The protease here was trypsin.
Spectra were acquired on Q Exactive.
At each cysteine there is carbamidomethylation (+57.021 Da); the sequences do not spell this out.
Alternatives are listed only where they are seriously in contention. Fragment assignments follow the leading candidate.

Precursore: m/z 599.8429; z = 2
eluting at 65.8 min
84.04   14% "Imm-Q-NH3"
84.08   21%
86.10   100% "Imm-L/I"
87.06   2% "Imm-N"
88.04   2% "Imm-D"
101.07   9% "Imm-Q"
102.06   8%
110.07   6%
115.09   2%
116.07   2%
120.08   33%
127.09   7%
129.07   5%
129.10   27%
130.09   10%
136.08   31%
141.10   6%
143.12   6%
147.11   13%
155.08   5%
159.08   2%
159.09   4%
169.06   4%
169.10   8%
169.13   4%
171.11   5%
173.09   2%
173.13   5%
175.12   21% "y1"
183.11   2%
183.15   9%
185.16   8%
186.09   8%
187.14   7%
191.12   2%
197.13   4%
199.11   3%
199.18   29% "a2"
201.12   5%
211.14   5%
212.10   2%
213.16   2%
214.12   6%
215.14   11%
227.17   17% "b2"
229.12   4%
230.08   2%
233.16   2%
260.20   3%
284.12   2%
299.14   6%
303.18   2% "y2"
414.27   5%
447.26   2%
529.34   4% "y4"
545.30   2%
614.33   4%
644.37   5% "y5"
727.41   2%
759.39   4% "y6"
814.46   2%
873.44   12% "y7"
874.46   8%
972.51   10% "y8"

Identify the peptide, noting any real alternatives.
LLVNDDLLQR
Confidence: 0.99
Also possible: none found